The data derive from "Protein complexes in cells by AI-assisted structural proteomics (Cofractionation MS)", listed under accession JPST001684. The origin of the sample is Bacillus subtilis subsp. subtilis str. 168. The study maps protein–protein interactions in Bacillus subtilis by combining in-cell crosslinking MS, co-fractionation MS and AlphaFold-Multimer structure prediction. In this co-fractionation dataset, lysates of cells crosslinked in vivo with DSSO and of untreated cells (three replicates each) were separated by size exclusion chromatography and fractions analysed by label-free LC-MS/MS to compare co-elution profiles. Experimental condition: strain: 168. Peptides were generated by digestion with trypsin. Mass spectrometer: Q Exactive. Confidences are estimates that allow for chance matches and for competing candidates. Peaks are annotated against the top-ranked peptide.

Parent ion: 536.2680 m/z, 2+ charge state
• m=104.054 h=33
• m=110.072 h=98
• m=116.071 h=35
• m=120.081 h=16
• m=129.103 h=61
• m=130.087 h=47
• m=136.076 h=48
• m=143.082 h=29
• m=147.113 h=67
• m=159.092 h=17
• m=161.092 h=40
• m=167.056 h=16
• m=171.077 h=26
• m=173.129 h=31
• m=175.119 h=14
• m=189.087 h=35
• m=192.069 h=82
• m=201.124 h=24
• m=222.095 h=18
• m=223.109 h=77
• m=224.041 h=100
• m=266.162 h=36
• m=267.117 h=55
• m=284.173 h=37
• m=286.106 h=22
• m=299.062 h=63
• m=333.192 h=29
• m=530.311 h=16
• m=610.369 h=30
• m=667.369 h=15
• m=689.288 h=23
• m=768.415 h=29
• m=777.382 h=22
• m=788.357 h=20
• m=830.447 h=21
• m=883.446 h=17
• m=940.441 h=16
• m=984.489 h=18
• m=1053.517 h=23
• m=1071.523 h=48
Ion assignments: [(147.113, "y1"), (284.173, "y2"), (530.311, "y4"), (667.369, "y5"), (768.415, "y6"), (883.446, "y7"), (984.489, "y8"), (189.087, "b2"), (689.288, "b6"), (788.357, "b7"), (129.103, "y1-H2O"), (130.087, "y1-NH3"), (266.162, "y2-H2O"), (171.077, "b2-H2O"), (286.106, "b3-H2O"), (161.092, "a2"), (1071.523, "prec"), (110.072, "imm. H"), (120.081, "imm. F")]
Candidate: STDTHFVHK (90%)
Formula: C47H70N14O15
Error: +6.5 ppm
Backbone bonds with an ion: 8 of 8
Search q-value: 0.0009
Protein match: Alkyl hydroperoxide reductase C (ahpC, P80239)
Protein positions: 72-80
Residues whose order the peaks leave open: none